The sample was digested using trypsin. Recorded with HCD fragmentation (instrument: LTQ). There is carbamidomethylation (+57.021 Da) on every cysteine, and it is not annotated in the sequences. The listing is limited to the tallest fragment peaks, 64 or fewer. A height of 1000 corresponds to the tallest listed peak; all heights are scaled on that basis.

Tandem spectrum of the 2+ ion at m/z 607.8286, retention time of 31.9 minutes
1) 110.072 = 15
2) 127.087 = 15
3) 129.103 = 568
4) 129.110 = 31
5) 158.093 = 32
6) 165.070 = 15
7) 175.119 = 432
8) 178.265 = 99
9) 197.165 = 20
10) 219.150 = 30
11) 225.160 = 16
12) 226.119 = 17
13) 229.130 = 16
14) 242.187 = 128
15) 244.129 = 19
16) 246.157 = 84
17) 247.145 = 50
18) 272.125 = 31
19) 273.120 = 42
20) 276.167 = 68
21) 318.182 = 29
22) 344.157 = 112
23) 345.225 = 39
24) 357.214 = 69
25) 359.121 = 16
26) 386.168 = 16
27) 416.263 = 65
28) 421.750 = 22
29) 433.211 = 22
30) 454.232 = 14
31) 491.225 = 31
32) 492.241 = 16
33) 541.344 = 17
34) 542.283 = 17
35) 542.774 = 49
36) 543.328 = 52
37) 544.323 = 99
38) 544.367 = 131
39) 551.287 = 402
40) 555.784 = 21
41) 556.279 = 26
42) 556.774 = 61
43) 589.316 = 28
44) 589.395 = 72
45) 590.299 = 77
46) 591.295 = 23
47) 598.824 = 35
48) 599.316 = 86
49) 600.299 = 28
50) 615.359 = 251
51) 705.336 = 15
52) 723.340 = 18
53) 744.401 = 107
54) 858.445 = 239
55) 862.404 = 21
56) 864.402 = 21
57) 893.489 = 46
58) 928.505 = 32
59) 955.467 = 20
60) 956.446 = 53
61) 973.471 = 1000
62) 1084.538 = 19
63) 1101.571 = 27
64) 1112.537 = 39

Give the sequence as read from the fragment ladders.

Precursor m/z 607.8286, charge 2+, neutral mass 1213.643 Da.

The y-ion series, read from the C-terminus, with a start of 19.018 (water plus a proton):
y1 175.119: +156.101 = R
y2 246.157: +71.038 = A
y3 345.225: +99.068 = V
y4 416.263: +71.038 = A
y5 544.323: +128.060 = Q
y6 615.359: +71.036 = A
y7 744.401: +129.042 = E
y8 858.445: +114.044 = N
y9 973.471: +115.026 = D
y10 1101.571: +128.100 = K
Mass difference, last y ion to MH+: 113.08 = L/I

b fragments, read from the N-terminus, starting with one proton (1.007):
b2 242.187: +241.180 = a gap, perhaps K + L/I
b3 357.214: +115.027 = D
b5 600.299: +243.085 = a gap, perhaps D + Q, or E + N, or G + W

Match = LKDNEAQAVAR, mass (calc.) = 1213.641 Da. The ladders do not distinguish L from I.

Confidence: very strong, 99%
Matched peaks: 175.119: y1 +R, 246.157: y2 +A, 345.225: y3 +V, 416.263: y4 +A, 544.323: y5 +Q, 615.359: y6 +A, 744.401: y7 +E, 858.445: y8 +N, 973.471: y9 +D, 1101.571: y10 +K, 551.287: y10^2, 242.187: b2 +LK, 357.214: b3 +D, 600.299: b5 +NE, 158.093: y1-NH3, 229.130: y2-NH3, 955.467: y9-H2O, 956.446: y9-NH3, 1084.538: y10-NH3, 542.283: y10-H2O^2, 542.774: y10-NH3^2, 225.160: b2-NH3, 454.232: b4-NH3, 598.824: precursor-H2O^2, 599.316: precursor-NH3^2, 244.129: KD internal, 359.121: DNE internal